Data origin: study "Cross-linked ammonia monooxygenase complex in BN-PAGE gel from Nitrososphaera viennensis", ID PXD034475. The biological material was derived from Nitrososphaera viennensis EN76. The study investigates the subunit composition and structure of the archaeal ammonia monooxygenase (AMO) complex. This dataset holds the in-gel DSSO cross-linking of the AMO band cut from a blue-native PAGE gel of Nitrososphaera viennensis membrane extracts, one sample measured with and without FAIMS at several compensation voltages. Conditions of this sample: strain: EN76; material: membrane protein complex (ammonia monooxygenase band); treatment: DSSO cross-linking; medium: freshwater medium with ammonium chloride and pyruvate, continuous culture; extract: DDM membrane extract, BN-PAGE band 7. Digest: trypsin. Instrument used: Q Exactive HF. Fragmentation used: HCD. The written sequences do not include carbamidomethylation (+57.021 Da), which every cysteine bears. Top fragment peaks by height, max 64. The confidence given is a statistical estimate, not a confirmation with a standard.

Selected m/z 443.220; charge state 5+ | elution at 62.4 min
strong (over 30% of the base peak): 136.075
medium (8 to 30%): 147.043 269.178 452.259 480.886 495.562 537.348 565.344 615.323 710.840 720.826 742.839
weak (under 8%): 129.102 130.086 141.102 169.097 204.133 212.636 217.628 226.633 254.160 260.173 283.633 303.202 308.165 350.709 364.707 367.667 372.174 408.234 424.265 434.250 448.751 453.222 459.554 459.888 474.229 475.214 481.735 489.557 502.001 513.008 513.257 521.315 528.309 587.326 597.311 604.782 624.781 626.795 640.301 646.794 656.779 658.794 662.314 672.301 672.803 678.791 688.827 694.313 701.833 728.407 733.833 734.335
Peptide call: YPRPTLPAYM(+15.99)TPIEPQVGK, carrying a calcium ion in place of two protons (+37.947 Da) at an undetermined site (0.40)
Measured neutral mass: 2211.064 Da
Identified fragments: {"Y immonium": 136.075, "internal PRPT": 452.259, "y13^2": 742.839, "internal PRPTL": 565.344, "b5": 615.323, "y13-64^2": 710.840, "y12^2": 694.313, "y8^2": 453.222, "y11^2": 658.794, "b6": 728.407, "y1-18": 129.102, "y2": 204.133, "b5-18": 597.311, "y12-64^2": 662.314, "y11-64^2": 626.795, "y5": 528.309, "y3": 303.202, "y13-18^2 13C": 734.335, "y13-18^2": 733.833, "a5": 587.326, "y1-17": 130.086, "b6^2": 364.707, "b5^2": 308.165, "b8^2": 448.751}